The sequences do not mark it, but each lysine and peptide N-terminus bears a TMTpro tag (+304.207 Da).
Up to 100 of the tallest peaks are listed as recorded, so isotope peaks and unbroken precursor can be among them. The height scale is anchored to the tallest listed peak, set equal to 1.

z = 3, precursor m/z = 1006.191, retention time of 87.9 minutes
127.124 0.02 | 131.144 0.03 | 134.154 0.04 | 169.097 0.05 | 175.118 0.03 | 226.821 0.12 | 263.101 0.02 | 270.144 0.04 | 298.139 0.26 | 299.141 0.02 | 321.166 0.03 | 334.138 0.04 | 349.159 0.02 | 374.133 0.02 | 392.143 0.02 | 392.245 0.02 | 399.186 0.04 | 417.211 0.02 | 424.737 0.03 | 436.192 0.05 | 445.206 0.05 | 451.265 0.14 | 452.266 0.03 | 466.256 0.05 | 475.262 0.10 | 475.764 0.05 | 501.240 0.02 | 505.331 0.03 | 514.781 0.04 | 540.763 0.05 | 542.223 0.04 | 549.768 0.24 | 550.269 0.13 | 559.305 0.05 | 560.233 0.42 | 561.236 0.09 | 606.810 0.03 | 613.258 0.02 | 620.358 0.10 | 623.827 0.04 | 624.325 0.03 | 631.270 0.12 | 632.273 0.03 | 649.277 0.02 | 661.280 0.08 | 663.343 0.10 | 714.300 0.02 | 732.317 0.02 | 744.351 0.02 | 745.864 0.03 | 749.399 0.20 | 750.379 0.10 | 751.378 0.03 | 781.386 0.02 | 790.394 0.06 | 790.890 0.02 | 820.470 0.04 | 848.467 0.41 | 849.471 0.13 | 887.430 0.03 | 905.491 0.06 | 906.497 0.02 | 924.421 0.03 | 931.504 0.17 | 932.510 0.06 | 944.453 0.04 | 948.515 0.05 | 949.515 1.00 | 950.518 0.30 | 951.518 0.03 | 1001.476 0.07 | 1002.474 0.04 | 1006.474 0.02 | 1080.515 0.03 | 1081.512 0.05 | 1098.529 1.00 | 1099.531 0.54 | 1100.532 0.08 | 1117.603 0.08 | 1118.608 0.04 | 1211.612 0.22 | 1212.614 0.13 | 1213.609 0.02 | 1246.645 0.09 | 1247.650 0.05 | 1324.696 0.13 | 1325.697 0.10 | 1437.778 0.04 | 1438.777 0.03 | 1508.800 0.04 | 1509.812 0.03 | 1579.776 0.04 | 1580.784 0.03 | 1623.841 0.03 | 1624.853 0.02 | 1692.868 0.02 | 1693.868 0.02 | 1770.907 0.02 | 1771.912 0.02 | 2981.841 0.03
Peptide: SIDEVTPAEFDALLLPGGHSPDYLR
Posterior probability: 0.99
Formula: C130[13C]7H211N31[15N]2O43
Theoretical neutral mass: 3015.5514 Da
Intensity explained: 87%
Cleavages seen: 21 of 24
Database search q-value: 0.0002
Neutral mass: 3015.551 Da
Order not shown by the fragments: P7-A8, P21-D22, Y23-L24
Interpreted peaks: 127.12 -> reporter ion; 131.14 -> reporter ion; 134.15 -> reporter ion; 169.10 -> int. PA; 175.12 -> y1; 263.10 -> int. FD; 270.14 -> int. TPA; 298.14 -> int. PAE; 299.14 -> int. PAE iso1; 334.14 -> int. FDA; 349.16 -> int. PGGH; 374.13 -> int. EFD-H2O; 392.14 -> int. EFD; 392.25 -> b1; 399.19 -> int. TPAE; 436.19 -> int. PGGHS; 445.21 -> int. PAEF; 451.27 -> y3; 452.27 -> y3 iso1; 501.24 -> y9²⁺; 505.33 -> b2; 540.76 -> y10-H2O²⁺; 549.77 -> y10²⁺; 550.27 -> y10²⁺ iso1; 560.23 -> int. PAEFD; 561.24 -> int. PAEFD iso1; 620.36 -> b3; 631.27 -> int. PAEFDA; 632.27 -> int. PAEFDA iso1; 663.34 -> y5; 749.40 -> b4; 750.38 -> y6; 751.38 -> y6 iso1; 820.47 -> a5; 848.47 -> b5; 849.47 -> b5 iso1; 887.43 -> y7; 931.50 -> b6-H2O; 932.51 -> b6-H2O iso1; 944.45 -> y8; 949.52 -> b6; 950.52 -> b6 iso1; 951.52 -> b6 iso2; 1001.48 -> y9; 1002.47 -> y9 iso1; 1080.52 -> y10-H2O; 1081.51 -> y10-NH3; 1098.53 -> y10; 1099.53 -> y10 iso1; 1100.53 -> y10 iso2; 1117.60 -> b8; 1118.61 -> b8 iso1; 1211.61 -> y11; 1212.61 -> y11 iso1; 1213.61 -> y11 iso2; 1246.65 -> b9; 1247.65 -> b9 iso1; 1324.70 -> y12; 1325.70 -> y12 iso1; 1437.78 -> y13; 1438.78 -> y13 iso1; 1508.80 -> y14; 1509.81 -> y14 iso1; 1579.78 -> b12; 1580.78 -> b12 iso1; 1623.84 -> y15; 1624.85 -> y15 iso1; 1692.87 -> b13; 1693.87 -> b13 iso1; 1770.91 -> y16; 1771.91 -> y16 iso1

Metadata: Proteins were digested with trypsin. Instrument = Orbitrap Fusion Lumos.